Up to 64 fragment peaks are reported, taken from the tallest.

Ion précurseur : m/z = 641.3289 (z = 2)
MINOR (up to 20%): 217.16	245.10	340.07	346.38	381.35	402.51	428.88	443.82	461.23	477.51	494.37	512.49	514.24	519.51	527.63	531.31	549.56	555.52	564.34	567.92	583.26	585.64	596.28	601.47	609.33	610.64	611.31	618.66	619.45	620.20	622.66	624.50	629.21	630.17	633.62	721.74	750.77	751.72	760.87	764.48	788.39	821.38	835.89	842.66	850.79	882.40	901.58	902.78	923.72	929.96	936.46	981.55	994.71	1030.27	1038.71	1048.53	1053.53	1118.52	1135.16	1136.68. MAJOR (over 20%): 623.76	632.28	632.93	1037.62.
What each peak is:
  245.10 b2
  346.38 b3
  381.35 y3
  461.23 b4
  494.37 y4
  514.24 b5-H2O
  519.51 y9^2+
  622.66 y5
  632.28 prec-H2O^2+
  788.39 b7
  821.38 y7
  901.58 b8
  902.78 b8 isotope
  936.46 y8
  1037.62 y9
  1038.71 y9 isotope
  1048.53 b9
  1118.52 b10-NH3
Best candidate: LMTDAQQLFSK (0.99)
PTMs: none; Molecular formula: C56H92N14O18S; Calculated monoisotopic mass: 1280.6435 Da; Precursor mass error: -0.2 ppm; Explained intensity: 50%; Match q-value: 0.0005; Protein match: Chaperone protein DnaK (dnaK, A0A1M5Z975); Position in protein: 572-582; Taxon: Butyrivibrio fibrisolvens; Residues whose order the peaks leave open: L1-M2, A5-Q6, S10-K11

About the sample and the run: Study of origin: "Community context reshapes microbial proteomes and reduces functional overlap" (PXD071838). Seven gut bacterial species were grown in YCFA medium with wheat straw fiber or fructose as single cultures, pairwise cultures and four-member consortia to test how community partners reshape each species' proteome. Cell pellets and culture supernatants were profiled by GeLC-MS/MS or fractionated shotgun proteomics. Enzyme used for proteolysis: trypsin. Fragmentation | CID. MS2 resolution: low (0.5 m/z tolerance).